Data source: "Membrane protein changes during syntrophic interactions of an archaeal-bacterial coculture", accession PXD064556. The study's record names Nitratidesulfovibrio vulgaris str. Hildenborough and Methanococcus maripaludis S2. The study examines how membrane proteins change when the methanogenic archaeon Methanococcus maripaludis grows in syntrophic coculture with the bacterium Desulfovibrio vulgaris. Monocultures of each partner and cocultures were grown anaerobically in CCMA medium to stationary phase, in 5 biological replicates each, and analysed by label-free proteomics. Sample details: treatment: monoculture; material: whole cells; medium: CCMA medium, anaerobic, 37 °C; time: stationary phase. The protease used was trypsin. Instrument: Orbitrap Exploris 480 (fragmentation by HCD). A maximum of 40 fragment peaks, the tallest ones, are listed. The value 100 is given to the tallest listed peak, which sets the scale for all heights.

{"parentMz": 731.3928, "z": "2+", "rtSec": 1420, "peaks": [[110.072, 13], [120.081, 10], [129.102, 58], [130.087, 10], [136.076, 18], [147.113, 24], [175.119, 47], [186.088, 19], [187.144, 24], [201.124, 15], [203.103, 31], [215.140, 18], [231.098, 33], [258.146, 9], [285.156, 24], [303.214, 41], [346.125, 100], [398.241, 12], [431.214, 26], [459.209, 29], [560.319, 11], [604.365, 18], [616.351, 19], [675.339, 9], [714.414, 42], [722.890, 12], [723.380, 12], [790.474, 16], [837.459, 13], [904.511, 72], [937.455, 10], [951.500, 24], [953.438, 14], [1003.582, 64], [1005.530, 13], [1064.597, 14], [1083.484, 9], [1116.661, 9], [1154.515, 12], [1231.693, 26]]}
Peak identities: y1 (147.11), y5 (604.37), y7 (790.47), y8 (904.51), y9 (1003.58), y10 (1116.66), y11 (1231.69), y11 2+ (616.35), b2 (231.10), b3 (346.13), b4 (459.21), y1-H2O (129.10), y1-NH3 (130.09), y2-H2O (258.15), a2 (203.10), a4 (431.21)
What it could be:
1) TEDIVNSVSKLEK - firm, 99%
Modified residues: none
Formula: C62H108N16O24
Monoisotopic mass: 1460.7722 Da
Error: -0.8 ppm
Share of listed intensity explained: 56%
Bond coverage: 7 of 12
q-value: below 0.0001
Measured neutral mass: 1460.771 Da
Apparently also in the isolation window: ANVLINGYGSIGKR (2+, m/z 731.41): y1 (175.12), b2 (186.09), b3 (285.16), y2 (303.21), b4 (398.24), y8 (837.46), y9 (951.50)